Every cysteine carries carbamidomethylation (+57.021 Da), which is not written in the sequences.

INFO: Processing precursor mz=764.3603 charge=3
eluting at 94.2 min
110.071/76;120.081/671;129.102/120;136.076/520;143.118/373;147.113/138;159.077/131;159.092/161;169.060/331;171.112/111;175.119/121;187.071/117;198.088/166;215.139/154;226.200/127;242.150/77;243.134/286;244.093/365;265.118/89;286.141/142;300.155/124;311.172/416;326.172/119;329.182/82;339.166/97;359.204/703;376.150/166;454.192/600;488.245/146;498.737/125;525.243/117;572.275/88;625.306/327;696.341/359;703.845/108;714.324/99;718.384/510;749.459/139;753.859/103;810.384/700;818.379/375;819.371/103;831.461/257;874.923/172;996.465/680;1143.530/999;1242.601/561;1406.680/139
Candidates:
1. EGGLDAIETYVFWNAHEPSR (almost certain)
Mods: none
Calculated mass: 2290.0655 Da
Backbone bonds with an ion: 14 of 19
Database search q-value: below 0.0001
Source protein: Beta-galactosidase (LOC101260450, A0A3Q7I5X6)
Species: Solanum lycopersicum
Precursor neutral mass: 2290.059 Da
Assignments:
110.071: imm(H)
120.081: imm(F)
136.076: imm(Y)
143.118: int(GL-CO)
159.077: a2+
159.092: imm(W)
169.060: b2-H2O+
171.112: int(GL)
175.119: y1+
187.071: b2+
215.139: int(IE-CO)
243.134: int(IE)
244.093: b3+
265.118: int(TY)
286.141: int(GLD)
300.155: int(LDA)
339.166: b4-H2O+
359.204: y3+
454.192: b5-H2O+
488.245: y4+
498.737: y8++
572.275: y9++
625.306: y5+
696.341: y6+
753.859: y12++
810.384: y7+
818.379: y13++
874.923: y14++
996.465: y8+
1143.530: y9+
1242.601: y10+

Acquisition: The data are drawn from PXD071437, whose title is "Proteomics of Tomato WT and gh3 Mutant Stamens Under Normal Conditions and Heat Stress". Species: Solanum lycopersicum. Experimental condition: strain: Micro-Tom; material: stamens from 10 mm floral buds. enzyme=trypsin. The instrument was Q Exactive.